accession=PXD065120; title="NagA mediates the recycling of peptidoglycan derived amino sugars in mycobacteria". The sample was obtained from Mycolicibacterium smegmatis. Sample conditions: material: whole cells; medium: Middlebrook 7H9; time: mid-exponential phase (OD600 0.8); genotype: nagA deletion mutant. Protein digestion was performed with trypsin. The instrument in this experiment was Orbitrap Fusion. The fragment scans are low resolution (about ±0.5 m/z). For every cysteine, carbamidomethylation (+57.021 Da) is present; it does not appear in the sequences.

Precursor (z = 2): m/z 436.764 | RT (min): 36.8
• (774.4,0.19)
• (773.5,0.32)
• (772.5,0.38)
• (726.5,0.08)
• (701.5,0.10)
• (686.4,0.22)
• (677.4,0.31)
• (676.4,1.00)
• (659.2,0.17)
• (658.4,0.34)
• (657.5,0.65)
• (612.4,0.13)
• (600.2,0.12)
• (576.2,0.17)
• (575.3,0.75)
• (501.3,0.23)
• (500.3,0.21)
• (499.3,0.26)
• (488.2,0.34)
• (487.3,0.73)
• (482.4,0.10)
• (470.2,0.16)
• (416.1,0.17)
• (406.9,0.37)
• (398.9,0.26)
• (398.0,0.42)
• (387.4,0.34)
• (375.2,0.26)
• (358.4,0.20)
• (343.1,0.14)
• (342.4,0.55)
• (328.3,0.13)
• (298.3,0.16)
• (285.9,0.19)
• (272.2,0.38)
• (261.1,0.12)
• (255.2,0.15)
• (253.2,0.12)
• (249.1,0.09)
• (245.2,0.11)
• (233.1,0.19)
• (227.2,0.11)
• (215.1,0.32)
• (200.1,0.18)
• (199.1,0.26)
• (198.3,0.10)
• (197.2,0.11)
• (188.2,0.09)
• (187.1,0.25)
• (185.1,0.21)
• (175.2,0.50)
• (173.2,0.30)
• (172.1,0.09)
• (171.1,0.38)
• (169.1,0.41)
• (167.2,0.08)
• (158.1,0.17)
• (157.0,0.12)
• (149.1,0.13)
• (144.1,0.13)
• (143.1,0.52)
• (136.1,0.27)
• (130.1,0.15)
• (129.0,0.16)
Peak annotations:
157.0  y_1-H2O
158.1  y_1-NH3
169.1  a_2
175.2  y_1
197.2  b_2
245.2  y_2-NH3 or y_4++
298.3  b_3
375.2  y_3
387.4  y_7++
575.3  y_5
576.2  y_5 isotope
676.4  y_6
677.4  y_6 isotope
773.5  y_7
774.4  y_7 isotope
Rank 1: VPTSILSR - 0.99
Elemental formula: C38H69N11O12
Calculated monoisotopic mass: 871.5127 Da
Measured neutral mass: 871.513 Da